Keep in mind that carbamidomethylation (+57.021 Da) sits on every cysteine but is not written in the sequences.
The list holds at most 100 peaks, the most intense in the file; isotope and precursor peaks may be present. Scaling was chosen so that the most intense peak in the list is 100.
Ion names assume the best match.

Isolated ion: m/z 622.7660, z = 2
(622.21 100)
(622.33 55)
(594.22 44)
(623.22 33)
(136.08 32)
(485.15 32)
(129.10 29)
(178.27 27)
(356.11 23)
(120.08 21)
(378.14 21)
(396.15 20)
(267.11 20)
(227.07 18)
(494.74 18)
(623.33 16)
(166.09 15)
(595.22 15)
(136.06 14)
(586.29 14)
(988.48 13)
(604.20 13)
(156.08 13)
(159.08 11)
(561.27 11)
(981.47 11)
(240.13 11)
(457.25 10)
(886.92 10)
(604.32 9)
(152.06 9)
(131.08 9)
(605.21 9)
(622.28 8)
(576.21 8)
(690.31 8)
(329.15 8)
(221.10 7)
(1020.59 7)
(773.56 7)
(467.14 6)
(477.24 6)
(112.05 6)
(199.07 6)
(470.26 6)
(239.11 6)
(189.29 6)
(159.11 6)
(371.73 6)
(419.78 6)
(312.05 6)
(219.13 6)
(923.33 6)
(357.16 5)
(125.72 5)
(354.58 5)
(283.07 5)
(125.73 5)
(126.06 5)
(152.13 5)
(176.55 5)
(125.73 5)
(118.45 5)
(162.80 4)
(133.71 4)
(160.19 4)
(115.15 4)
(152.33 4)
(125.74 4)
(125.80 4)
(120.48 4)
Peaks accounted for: 166.09 y1 +F; 329.15 y2 +Y; 457.25 y3 +K; 586.29 y4 +E; 159.08 b2 +AS; 988.48 y8-H3PO4; 494.74 y8-H3PO4^2+; 561.27 b6-H3PO4; 690.31 b7-H3PO4; 981.47 b9-H3PO4; 131.08 a2; 120.08 imm. F; 136.08 imm. Y
Leading candidate: ASGS(ph)YLEKYF
Probability: 98%
Mods: phosphorylation on S4
Error: +1.0 ppm
Intensity explained: 20%

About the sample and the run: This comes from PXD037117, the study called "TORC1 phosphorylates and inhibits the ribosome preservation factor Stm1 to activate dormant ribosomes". The study covers Saccharomyces cerevisiae and Homo sapiens. The sample: extract: phosphopeptides (Fe(III)-IMAC enrichment). Spectra were acquired on Orbitrap Fusion Lumos.